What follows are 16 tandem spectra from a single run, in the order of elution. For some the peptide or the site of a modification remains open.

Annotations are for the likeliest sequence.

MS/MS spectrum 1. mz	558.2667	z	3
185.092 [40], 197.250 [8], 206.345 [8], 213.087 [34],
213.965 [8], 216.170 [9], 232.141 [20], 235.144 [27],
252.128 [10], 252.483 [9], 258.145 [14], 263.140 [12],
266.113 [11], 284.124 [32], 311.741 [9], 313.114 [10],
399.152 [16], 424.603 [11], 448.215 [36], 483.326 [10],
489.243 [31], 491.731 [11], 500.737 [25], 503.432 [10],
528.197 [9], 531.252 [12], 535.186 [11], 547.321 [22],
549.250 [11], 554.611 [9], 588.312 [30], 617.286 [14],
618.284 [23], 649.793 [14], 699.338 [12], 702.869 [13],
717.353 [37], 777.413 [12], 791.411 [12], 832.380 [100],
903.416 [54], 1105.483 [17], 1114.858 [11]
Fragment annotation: y2 at 232.141, y4 at 448.215, b2 at 263.140, b7 at 777.413, y5-CH4SO at 531.252, y6-CH4SO at 618.284, y8-CH4SO at 832.380, y11-CH4SO at 1105.483, a2 at 235.144
Sequences that fit:
#1 VYLKSGEVDSM(+15.99)SEGR - probable

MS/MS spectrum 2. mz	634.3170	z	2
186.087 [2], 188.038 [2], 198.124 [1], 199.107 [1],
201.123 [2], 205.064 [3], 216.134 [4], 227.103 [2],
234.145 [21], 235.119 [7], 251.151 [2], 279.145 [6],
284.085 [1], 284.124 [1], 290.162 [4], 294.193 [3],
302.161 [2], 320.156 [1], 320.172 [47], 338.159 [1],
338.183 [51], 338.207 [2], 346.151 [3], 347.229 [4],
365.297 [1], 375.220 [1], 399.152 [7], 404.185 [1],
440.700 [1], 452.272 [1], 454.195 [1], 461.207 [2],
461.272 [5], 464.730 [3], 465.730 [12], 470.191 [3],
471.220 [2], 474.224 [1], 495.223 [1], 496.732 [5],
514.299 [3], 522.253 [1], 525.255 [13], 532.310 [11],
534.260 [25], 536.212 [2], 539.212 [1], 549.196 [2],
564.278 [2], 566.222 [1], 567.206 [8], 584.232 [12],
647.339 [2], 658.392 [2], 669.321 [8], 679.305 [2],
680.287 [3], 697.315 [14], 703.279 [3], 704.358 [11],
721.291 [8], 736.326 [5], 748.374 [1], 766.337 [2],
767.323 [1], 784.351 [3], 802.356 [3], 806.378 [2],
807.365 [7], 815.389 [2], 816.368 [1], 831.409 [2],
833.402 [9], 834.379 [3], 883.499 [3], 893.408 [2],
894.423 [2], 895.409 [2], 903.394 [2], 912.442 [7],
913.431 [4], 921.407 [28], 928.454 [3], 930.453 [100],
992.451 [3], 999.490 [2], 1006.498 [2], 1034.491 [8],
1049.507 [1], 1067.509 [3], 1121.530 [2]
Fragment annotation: y2 at 234.145, y8 at 930.453, y8^2 at 465.730, y9 at 1067.509, y9^2 at 534.260, b2 at 201.123, b3 at 338.183, b9 at 1034.491, b10 at 1121.530, y2-H2O at 216.134, y8-H2O at 912.442, y8-NH3 at 913.431, y9-H2O at 1049.507, y9-H2O^2 at 525.255, b3-H2O at 320.172, a9 at 1006.498, int(PE-CO) at 199.107, int(PE) at 227.103, int(HL) at 251.151
Sequences that fit:
#1 LSHLDPENQSK - favoured

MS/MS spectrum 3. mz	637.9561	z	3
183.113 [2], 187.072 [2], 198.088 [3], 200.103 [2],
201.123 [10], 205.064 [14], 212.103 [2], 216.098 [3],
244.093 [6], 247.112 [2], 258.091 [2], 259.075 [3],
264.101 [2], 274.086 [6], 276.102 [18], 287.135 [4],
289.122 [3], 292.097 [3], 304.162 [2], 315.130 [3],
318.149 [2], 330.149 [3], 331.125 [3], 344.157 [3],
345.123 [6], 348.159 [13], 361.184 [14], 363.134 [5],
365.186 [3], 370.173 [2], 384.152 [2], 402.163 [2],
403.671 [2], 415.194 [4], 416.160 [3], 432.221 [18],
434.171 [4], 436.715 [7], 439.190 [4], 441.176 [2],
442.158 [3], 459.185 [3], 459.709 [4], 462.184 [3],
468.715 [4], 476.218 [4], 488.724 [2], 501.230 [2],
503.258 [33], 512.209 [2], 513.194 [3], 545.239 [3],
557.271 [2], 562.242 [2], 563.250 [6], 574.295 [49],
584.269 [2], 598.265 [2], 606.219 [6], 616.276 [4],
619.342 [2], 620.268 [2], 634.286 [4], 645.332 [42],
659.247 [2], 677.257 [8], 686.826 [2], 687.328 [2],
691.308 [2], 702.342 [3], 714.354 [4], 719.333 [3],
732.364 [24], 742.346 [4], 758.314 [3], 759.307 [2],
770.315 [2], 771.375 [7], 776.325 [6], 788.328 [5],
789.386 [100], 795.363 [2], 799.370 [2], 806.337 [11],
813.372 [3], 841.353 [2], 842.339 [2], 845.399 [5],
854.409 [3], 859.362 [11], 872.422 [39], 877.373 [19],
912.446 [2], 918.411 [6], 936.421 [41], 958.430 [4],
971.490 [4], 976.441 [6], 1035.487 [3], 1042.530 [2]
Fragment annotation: y2 at 304.162, y3 at 361.184, y4 at 432.221, y5 at 503.258, y6 at 574.295, y7 at 645.332, y8 at 732.364, y9 at 789.386, y10 at 936.421, y10^2 at 468.715, y11 at 1035.487, b2 at 201.123, b3 at 348.159, b4 at 476.218, b5 at 563.250, b6 at 634.286, b7 at 691.308, b8 at 806.337, b9 at 877.373, b10 at 976.441, y2-NH3 at 287.135, y3-NH3 at 344.157, y4-NH3 at 415.194, y6-NH3 at 557.271, y8-H2O at 714.354, y9-H2O at 771.375, y10-CH4SO at 872.422, y10-H2O at 918.411, y10-CH4SO^2 at 436.715, y10-H2O^2 at 459.709, y11-CH4SO at 971.490, y12-CH4SO at 1042.530, b2-H2O at 183.113, b3-H2O at 330.149, b5-H2O at 545.239, b6-H2O at 616.276, b8-H2O at 788.328, b9-CH4SO at 813.372, b9-H2O at 859.362, b10-CH4SO at 912.446, b10-H2O at 958.430, int(DA) at 187.072, int(QS-H2O) at 198.088, int(AAG) at 200.103, int(M(+15.99)G) at 205.064, int(QS) at 216.098, int(AGD) at 244.093, int(VM(+15.99)) at 247.112, int(M(+15.99)GS-H2O) at 274.086, int(M(+15.99)Q) at 276.102, int(M(+15.99)GS) at 292.097, int(AGDA) at 315.130, int(AVM(+15.99)) at 318.149, int(SAGD) at 331.125, int(M(+15.99)QS-H2O) at 345.123, int(M(+15.99)QS) at 363.134, int(M(+15.99)QSA) at 434.171
Sequences that fit:
#1 SIM(+15.99)QSAGDAVM(+15.99)GSAAAAGER - secure

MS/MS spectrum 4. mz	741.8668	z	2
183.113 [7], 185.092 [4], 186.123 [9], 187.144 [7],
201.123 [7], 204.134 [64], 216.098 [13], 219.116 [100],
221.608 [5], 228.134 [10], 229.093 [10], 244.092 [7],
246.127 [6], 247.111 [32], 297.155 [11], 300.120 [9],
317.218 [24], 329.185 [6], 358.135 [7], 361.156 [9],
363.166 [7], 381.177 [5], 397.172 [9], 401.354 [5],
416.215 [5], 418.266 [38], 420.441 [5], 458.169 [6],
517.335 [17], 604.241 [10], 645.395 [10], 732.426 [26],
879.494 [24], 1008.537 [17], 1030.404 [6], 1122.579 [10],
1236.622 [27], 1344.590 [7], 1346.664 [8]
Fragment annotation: y2 at 204.134, y3 at 317.218, y4 at 418.266, y5 at 517.335, y6 at 645.395, y7 at 732.426, y8 at 879.494, y9 at 1008.537, y10 at 1122.579, y11 at 1236.622, b2 at 247.111, b3 at 361.156, b5 at 604.241, y2-H2O at 186.123, b2-CH4SO at 183.113, b3-CH4SO at 297.155, b4-NH3 at 458.169, a2 at 219.116, int(VT) at 201.123, int(SQ) at 216.098, int(QV) at 228.134, int(NN) at 229.093, int(NE) at 244.092, int(NNE) at 358.135, int(FSQ) at 363.166, int(SQVT) at 416.215
Sequences that fit:
#1 M(+15.99)VNNEFSQVTIGK - secure

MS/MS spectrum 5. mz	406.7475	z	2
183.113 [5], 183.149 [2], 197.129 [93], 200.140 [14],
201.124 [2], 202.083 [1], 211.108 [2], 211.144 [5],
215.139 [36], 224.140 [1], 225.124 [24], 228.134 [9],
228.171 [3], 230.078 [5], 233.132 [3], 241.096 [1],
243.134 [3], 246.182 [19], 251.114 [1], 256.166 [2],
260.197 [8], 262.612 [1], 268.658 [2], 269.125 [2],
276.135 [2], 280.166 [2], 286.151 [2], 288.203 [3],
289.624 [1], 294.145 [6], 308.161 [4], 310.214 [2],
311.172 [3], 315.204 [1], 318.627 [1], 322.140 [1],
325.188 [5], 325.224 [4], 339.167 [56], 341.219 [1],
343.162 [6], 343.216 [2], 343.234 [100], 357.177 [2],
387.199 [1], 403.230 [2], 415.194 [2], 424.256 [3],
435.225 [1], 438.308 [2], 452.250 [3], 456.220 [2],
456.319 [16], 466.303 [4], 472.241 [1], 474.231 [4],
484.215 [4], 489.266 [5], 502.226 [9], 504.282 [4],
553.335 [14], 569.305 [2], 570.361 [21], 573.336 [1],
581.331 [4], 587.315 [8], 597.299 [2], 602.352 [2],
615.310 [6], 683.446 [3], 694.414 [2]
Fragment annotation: y2 at 246.182, y3 at 343.234, y4 at 456.319, y5 at 570.361, y6 at 683.446, b2 at 243.134, b3 at 357.177, y2-H2O at 228.171, y3-H2O at 325.224, y4-H2O at 438.308, y5-NH3 at 553.335, b2-H2O at 225.124, b3-H2O at 339.167, b4-H2O at 452.250, a2 at 215.139, int(LP-CO) at 183.149, int(PV) at 197.129, int(LN-CO) at 200.140, int(LP) at 211.144, int(LN) at 228.134, int(LPV) at 310.214, int(NLP) at 325.188, int(LNL) at 341.219, int(NLPV) at 424.256
Sequences that fit:
#1 ELNLPVK - secure

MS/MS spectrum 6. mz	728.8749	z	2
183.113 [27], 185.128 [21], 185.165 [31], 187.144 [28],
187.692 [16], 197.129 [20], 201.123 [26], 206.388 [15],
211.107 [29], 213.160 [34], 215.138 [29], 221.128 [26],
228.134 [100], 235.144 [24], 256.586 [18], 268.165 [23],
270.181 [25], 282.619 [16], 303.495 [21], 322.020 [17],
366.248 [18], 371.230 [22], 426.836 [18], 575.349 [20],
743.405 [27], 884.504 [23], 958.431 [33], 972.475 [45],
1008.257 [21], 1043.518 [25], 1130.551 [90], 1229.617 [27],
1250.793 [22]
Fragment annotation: y8 at 972.475, y9 at 1043.518, y10 at 1130.551, y11 at 1229.617, b2 at 228.134, b2-NH3 at 211.107
Sequences that fit:
#1 INVSAGYYSVVER - probable

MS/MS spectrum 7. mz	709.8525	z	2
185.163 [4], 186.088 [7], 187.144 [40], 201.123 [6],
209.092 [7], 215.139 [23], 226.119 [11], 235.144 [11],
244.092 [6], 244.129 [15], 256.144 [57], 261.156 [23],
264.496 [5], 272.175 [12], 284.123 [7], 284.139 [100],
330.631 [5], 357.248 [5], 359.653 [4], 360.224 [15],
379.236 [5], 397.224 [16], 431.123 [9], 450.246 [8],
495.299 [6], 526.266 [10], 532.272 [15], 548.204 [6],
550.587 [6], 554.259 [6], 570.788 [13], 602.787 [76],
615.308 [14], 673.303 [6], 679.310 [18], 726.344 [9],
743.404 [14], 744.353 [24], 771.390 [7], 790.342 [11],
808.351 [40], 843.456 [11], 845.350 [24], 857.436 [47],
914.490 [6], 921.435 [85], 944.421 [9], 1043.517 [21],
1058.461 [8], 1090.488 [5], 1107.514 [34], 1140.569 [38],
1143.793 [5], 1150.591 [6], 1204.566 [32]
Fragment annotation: y2 at 261.156, y3 at 360.224, y5 at 532.272, y6 at 679.310, y7 at 808.351, y8 at 921.435, y9 at 1107.514, y9^2 at 554.259, y10 at 1204.566, y10^2 at 602.787, b2 at 215.139, y2-NH3 at 244.129, y6-CH4SO at 615.308, y7-CH4SO at 744.353, y7-H2O at 790.342, y8-CH4SO at 857.436, y9-CH4SO at 1043.517, y9-NH3 at 1090.488, y10-CH4SO at 1140.569, y10-CH4SO^2 at 570.788, a2 at 187.144, int(PW-CO) at 256.144, int(PW) at 284.139, int(PWI) at 397.224, int(PWIE) at 526.266, int(PWIEM(+15.99)) at 673.303
Sequences that fit:
#1 ITPWIEM(+15.99)GDVNK - secure

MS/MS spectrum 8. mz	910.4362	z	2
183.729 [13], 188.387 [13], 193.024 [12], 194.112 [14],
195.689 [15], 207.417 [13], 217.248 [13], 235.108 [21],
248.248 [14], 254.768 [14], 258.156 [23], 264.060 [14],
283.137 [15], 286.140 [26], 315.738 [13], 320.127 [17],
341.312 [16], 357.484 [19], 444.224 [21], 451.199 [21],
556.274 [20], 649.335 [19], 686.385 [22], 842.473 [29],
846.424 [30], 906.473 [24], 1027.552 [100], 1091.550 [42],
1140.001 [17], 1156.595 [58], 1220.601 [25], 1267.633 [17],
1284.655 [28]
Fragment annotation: y3 at 451.199, y5 at 649.335, y8 at 906.473, y11 at 1091.550, y12 at 1220.601, b3 at 286.140, y2-CH4SO at 258.156, y6-CH4SO at 686.385, y8-CH4SO at 842.473, y11-CH4SO at 1027.552, y12-CH4SO at 1156.595, y13-CH4SO at 1284.655
Sequences that fit:
#1 LGDWQEGGAGVTVVEM(+15.99)R - probable

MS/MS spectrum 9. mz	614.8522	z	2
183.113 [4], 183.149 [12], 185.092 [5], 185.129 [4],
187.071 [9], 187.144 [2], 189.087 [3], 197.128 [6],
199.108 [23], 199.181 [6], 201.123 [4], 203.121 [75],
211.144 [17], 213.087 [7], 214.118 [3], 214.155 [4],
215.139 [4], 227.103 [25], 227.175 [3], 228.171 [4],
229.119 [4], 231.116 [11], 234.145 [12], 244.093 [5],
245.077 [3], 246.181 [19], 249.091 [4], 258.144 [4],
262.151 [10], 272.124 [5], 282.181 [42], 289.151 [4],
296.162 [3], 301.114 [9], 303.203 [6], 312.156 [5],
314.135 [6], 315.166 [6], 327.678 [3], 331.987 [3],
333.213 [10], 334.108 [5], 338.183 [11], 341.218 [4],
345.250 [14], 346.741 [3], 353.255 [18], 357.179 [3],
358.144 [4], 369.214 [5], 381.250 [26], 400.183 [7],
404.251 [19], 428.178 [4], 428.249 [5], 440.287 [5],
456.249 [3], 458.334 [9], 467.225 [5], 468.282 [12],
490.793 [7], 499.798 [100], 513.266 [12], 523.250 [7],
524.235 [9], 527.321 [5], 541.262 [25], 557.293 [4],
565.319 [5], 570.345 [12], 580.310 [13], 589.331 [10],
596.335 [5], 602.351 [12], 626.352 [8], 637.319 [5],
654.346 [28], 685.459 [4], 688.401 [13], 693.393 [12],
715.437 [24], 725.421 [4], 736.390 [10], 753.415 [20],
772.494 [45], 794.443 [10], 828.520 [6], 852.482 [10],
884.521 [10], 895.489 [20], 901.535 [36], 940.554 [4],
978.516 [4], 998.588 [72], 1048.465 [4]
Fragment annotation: y2 at 246.181, y3 at 345.250, y4 at 458.334, y6 at 685.459, y7 at 772.494, y8 at 901.535, y9 at 998.588, y9^2 at 499.798, y10^2 at 565.319, b2 at 231.116, y2-H2O at 228.171, y9-H2O^2 at 490.793, a2 at 203.121, int(PES) at 314.135, int(SNL) at 315.166, int(NLI) at 341.218, int(MPE) at 358.144, int(PESN) at 428.178, int(SNLI) at 428.249, int(NLIV) at 440.287, int(PESNL) at 541.262, int(PESNLI) at 654.346
Sequences that fit:
#1 VMPESNLIVVK - secure
Further peaks fit a co-eluting peptide: VGDQIIAIDGVK (2+), giving b3 at 272.124, y3 at 303.203, b4 at 400.183, b5 at 513.266, y6 at 602.351, b6 at 626.352, y7 at 715.437, y8 at 828.520

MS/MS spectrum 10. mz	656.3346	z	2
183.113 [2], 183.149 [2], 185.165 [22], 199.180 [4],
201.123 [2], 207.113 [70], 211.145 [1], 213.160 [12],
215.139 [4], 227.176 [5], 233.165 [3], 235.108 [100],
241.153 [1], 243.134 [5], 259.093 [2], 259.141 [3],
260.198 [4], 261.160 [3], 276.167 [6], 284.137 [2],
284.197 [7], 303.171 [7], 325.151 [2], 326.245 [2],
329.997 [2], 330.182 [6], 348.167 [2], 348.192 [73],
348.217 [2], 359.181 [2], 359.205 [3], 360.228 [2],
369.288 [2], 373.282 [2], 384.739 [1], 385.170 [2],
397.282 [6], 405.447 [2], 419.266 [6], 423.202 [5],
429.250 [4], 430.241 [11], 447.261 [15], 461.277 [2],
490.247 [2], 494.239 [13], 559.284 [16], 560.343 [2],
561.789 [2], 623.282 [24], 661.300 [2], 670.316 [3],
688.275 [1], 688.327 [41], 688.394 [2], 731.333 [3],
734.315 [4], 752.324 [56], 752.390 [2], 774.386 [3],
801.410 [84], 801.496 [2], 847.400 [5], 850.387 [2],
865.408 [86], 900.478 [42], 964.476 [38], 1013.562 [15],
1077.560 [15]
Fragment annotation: y2 at 276.167, y3 at 423.202, y4 at 494.239, y5 at 623.282, y6 at 752.324, y7 at 865.408, y8 at 964.476, y9 at 1077.560, b2 at 235.108, b3 at 348.192, b4 at 447.261, b5 at 560.343, y2-NH3 at 259.141, y3-CH4SO at 359.205, y4-CH4SO at 430.241, y5-CH4SO at 559.284, y6-CH4SO at 688.327, y6-H2O at 734.315, y7-CH4SO at 801.410, y7-H2O at 847.400, y8-CH4SO at 900.478, y9-CH4SO at 1013.562, b3-H2O at 330.182, b4-H2O at 429.250, a2 at 207.113, a4 at 419.266, int(LV-CO) at 185.165, int(LV) at 213.160, int(LE-CO) at 215.139, int(FL-CO) at 233.165, int(LE) at 243.134, int(EE) at 259.093, int(FL) at 261.160, int(LVL) at 326.245, int(FLV) at 360.228
Sequences that fit:
#1 SFLVLEEAM(+15.99)TR - secure

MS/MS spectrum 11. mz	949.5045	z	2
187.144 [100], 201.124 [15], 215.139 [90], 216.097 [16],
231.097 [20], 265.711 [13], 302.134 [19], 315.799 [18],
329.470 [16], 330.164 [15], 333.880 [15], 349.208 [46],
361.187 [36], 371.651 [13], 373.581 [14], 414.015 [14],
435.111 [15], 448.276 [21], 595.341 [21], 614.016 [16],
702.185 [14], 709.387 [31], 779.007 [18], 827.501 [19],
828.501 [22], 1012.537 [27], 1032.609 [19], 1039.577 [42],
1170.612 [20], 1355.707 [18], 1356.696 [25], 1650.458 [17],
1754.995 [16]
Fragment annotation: y3 at 349.208, y4 at 448.276, y5 at 595.341, y6 at 709.387, y9 at 1012.537, y11 at 1170.612, b2 at 215.139, a2 at 187.144, int(IS) at 201.124, int(SQ) at 216.097, int(FVN) at 361.187
Sequences that fit:
#1 TIISQGGASAGFVNFVTTK - probable

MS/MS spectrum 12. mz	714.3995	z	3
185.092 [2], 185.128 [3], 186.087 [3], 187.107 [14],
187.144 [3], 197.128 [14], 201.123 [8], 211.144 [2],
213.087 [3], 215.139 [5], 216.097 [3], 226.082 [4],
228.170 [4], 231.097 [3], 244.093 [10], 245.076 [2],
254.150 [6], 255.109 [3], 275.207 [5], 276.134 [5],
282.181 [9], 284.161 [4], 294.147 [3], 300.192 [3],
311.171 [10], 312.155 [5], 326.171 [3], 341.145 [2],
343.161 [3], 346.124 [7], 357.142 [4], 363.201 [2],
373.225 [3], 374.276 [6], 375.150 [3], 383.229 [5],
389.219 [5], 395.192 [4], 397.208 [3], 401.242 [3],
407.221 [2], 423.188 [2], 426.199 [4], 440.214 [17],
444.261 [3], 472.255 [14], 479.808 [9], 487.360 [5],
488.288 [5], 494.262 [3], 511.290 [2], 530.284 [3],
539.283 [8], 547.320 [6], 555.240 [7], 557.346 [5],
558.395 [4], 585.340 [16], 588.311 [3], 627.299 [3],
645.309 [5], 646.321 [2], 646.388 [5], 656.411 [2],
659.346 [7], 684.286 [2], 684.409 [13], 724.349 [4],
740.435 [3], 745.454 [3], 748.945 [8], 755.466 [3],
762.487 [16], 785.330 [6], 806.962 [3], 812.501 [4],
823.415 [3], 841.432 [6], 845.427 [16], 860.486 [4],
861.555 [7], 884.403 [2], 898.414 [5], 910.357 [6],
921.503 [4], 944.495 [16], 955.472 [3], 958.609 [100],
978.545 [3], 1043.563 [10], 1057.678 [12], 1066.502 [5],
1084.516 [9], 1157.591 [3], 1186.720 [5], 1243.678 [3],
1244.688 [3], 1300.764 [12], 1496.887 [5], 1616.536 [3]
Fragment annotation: y2 at 275.207, y3 at 374.276, y4 at 487.360, y5 at 558.395, y7 at 762.487, y8 at 861.555, y9 at 958.609, y9^2 at 479.808, y10 at 1057.678, y11 at 1186.720, y12 at 1300.764, y14 at 1496.887, y14^2 at 748.945, y17^2 at 921.503, b2 at 187.107, b3 at 300.192, b4 at 401.242, b5 at 530.284, b6 at 645.309, b8 at 841.432, b9 at 955.472, b10 at 1084.516, y7-NH3 at 745.454, y14-NH3^2 at 740.435, b3-H2O at 282.181, b4-H2O at 383.229, b6-H2O at 627.299, b7-H2O at 724.349, b8-H2O at 823.415, b10-H2O at 1066.502, int(DP-CO) at 185.092, int(AI) at 185.128, int(LT-CO) at 187.144, int(PV) at 197.128, int(SL) at 201.123, int(DP) at 213.087, int(LT) at 215.139, int(NE-CO) at 216.097, int(NE-H2O) at 226.082, int(VK) at 228.170, int(TE) at 231.097, int(NE) at 244.093, int(ED) at 245.076, int(PVG) at 254.150, int(GFA) at 276.134, int(PVN) at 311.171, int(DPV) at 312.155, int(EVP) at 326.171, int(VNE) at 343.161, int(TED) at 346.124, int(GFAI) at 389.219, int(DPVN) at 426.199, int(PVNE) at 440.214, int(PVGFA) at 472.255, int(PVNEV) at 539.283, int(PVGFAI) at 585.340
Sequences that fit:
#1 VSLTEDPVNEVPVGFAIVKK - secure

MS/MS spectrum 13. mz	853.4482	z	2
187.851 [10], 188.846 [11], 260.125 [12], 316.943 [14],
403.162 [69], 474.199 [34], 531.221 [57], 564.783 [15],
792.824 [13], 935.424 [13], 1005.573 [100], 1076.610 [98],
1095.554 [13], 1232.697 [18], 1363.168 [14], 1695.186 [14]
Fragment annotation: y9 at 1005.573, y10 at 1076.610, y12 at 1232.697, b3 at 403.162, b4 at 474.199, b5 at 531.221
Sequences that fit:
#1 (-17.03)-QYQAGVAPYSSVLALR - probable

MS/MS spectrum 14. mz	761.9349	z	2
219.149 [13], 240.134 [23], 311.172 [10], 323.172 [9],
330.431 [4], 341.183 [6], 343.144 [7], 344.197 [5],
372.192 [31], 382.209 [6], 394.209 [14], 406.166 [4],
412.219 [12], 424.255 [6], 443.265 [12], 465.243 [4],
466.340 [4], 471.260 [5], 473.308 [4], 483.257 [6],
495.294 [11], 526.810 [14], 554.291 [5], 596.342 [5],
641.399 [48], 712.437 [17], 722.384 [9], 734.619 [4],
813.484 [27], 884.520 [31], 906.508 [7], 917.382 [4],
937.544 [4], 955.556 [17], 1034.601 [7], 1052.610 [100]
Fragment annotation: y5 at 473.308, y7 at 641.399, y8 at 712.437, y9 at 813.484, y10 at 884.520, y11 at 955.556, y12 at 1052.610, y12^2 at 526.810, b3 at 372.192, b4 at 471.260, y11-H2O at 937.544, y12-H2O at 1034.601, a3 at 344.197, a4 at 443.265, int(PAA) at 240.134, int(APAA) at 311.172, int(PAAT) at 341.183, int(PAATA) at 412.219, int(PAAAL) at 424.255, int(PAAALA) at 495.294
Sequences that fit:
#1 (-17.03)-QLFVPAATAPAAALAK - secure

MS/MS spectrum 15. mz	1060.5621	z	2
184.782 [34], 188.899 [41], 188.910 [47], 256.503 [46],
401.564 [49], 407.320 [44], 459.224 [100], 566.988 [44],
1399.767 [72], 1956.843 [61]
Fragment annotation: y12 at 1399.767, b4 at 459.224
Sequences that fit:
#1 (-17.03)-QAYIVYPLVEESEKIDLK - uncertain

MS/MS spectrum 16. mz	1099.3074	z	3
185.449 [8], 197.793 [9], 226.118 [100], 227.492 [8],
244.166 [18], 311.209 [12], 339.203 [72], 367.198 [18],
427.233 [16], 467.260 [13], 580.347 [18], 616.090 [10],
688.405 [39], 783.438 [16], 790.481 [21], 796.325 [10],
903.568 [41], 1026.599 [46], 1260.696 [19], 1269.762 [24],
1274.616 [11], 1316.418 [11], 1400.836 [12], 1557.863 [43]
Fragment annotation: y2 at 244.166, y6 at 688.405, y9 at 1026.599, y11 at 1260.696, y14 at 1557.863, b7 at 790.481, b8 at 903.568, b13 at 1400.836, b12-H2O at 1269.762, int(PQ) at 226.118, int(LPQ) at 339.203, int(PQIQ) at 467.260, int(PQIQL) at 580.347
Sequences that fit:
#1 LPLPQIQLPSISLPQLPSISFPQLPFSLPK - probable

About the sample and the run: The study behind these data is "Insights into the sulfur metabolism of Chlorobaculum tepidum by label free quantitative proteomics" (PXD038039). Biological source: Chlorobaculum tepidum TLS. Experimental condition: material: extracellular sulfur globules; time: 40 hours post incubation. Digested with trypsin. Frag. method: HCD.